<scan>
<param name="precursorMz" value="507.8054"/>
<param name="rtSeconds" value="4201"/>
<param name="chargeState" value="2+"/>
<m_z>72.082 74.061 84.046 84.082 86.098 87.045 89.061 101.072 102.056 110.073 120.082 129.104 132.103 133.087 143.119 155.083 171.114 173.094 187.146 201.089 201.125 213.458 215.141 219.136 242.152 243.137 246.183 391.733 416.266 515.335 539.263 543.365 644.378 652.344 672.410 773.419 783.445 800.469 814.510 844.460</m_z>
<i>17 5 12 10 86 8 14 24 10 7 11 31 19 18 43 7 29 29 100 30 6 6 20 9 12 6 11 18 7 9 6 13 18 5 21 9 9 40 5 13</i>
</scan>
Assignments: y(1) +L = 132.103, y(5) = 543.365, y(6) +E = 672.410, y(7) +Q = 800.469, b(2) +TL = 215.141, y(7)-NH3 = 783.445, y(7)-H2O^2+ = 391.733, a(1) = 74.061, a(2) = 187.146, int. EA-CO = 173.094, int. EA = 201.089, int. LQ = 242.152, immonium E-H2O = 84.046, immonium L/I = 86.098, immonium Q = 101.072, immonium E = 102.056
Leading candidate: TLQEARALL, probability 99%
Mods: none
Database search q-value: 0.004
Protein match: Latent-transforming growth factor beta-binding protein 4 (LTBP4, Q8N2S1)
Location: 114-122
Protein's organism: Homo sapiens

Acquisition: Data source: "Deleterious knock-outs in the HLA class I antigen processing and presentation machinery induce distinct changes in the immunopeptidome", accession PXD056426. The material is from Homo sapiens. HLA-I complexes immunoprecipitated with cross-linked W6/32 antibody from 10^8 cells, C18 desalting, iRT spike-in; Easy-nLC 1200 with 450 mm C18 column, 120 min gradient, Q Exactive HF-X, DDA Top20 and DIA. Experimental condition: strain: HAP1; material: cultured cells; extract: HLA class I immunopeptides (W6/32 immunoprecipitation). Take into account that no protease digestion was applied to these peptides. Dissociation method: HCD.